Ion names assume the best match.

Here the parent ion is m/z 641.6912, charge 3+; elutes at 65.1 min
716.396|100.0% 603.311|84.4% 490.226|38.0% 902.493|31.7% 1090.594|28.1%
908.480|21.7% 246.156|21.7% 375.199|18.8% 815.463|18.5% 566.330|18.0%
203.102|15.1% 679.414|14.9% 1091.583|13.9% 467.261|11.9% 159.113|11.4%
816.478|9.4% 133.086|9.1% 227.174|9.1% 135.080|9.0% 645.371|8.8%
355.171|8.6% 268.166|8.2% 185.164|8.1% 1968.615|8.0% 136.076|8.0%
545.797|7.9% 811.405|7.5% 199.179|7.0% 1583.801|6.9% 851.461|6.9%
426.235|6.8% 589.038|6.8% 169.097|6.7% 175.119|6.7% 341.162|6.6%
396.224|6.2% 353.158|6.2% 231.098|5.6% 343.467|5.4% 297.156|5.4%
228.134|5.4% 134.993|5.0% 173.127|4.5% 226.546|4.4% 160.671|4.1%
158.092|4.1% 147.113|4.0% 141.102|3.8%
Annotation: {"175.119": "y1", "246.156": "y2", "375.199": "y3", "490.226": "y4", "603.311": "y5", "716.396": "y6", "815.463": "y7", "902.493": "y8", "169.097": "b2", "268.166": "b3", "467.261": "b5", "566.330": "b6", "679.414": "b7", "851.461": "b9", "908.480": "b10", "158.092": "y1-NH3", "1090.594": "b12-H2O", "1091.583": "b12-NH3", "141.102": "a2", "199.179": "internal II-CO", "227.174": "internal II", "228.134": "internal QV", "396.224": "internal PVAQ"}
Candidate: APVAQVLDGGLSVIIDEAR, almost certain
Mods: none
Theoretical neutral mass: 1922.0473 Da
Precursor error: +2.3 ppm
Intensity explained: 73%
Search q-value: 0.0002
From protein: 4-hydroxy-3-methylbut-2-enyl diphosphate reductase (ispH, B0MJ43)
Species: Anaerostipes caccae
Observed mass: 1922.052 Da
Order taken from the database: A1-P2, A4-Q5, D8-G9

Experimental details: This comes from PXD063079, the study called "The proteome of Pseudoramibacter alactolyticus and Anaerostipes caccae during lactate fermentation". The study's record names Anaerostipes caccae and Pseudoramibacter alactolyticus. Protease: trypsin. Instrument = Q Exactive; fragmentation = HCD.